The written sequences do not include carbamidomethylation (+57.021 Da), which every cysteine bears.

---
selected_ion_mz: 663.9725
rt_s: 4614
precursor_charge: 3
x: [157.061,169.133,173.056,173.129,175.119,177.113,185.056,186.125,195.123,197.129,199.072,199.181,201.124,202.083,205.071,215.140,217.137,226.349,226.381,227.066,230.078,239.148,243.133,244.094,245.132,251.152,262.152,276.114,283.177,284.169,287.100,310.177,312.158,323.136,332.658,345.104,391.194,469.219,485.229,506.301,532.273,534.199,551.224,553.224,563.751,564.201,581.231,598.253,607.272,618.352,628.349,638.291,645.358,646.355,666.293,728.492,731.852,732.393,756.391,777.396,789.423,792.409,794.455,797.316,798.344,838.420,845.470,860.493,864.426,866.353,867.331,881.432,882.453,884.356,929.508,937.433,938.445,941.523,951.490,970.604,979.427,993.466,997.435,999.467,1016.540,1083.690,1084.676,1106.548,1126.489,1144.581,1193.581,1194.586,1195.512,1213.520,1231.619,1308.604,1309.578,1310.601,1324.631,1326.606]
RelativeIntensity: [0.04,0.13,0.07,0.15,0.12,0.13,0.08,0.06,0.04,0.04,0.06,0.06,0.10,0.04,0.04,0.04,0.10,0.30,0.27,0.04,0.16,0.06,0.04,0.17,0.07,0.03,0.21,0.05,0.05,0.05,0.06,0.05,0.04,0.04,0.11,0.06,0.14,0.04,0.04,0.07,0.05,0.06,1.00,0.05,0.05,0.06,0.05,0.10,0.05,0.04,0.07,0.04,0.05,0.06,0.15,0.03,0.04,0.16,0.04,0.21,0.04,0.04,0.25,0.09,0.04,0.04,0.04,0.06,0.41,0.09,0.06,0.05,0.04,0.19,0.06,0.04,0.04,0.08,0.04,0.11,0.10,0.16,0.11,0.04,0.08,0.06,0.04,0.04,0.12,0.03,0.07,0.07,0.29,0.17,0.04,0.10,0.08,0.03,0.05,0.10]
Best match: N[+0.9840]NDALHMSLESLICESR - toss-up; alternatively NN[+0.9840]DALHMSLESLICESR - toss-up
Species: Homo sapiens
Measured neutral mass: 1988.896 Da
Identified fragments for the leading candidate: 173.129 (int. SL-CO); 175.119 (y1); 201.124 (int. SL); 202.083 (a2); 215.140 (int. LE-CO); 230.078 (b2); 243.133 (int. LE); 251.152 (int. LH); 262.152 (y2); 276.114 (y4^2); 332.658 (y5^2); 345.104 (b3); 391.194 (y3); 534.199 (y4-NH3); 551.224 (y4); 563.751 (b10^2); 598.253 (b11-H2O^2); 607.272 (b11^2); 638.291 (a6); 666.293 (b6); 777.396 (y6); 797.316 (b7); 864.426 (y7); 866.353 (b8-H2O); 867.331 (b8-NH3); 884.356 (b8); 979.427 (b9-H2O); 993.466 (y8); 997.435 (b9); 1106.548 (y9); 1126.489 (b10); 1193.581 (y10); 1194.586 (y10 iso1); 1195.512 (b11-H2O); 1213.520 (b11); 1308.604 (b12-H2O); 1309.578 (b12-NH3); 1324.631 (y11); 1326.606 (b12)

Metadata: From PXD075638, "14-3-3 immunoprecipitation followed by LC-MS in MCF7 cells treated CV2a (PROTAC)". The origin of the sample is Homo sapiens. The sample: strain: MCF7; material: cells; extract: pan-14-3-3 immunoprecipitation. enzyme=trypsin. Setup: Orbitrap Exploris 480, HCD.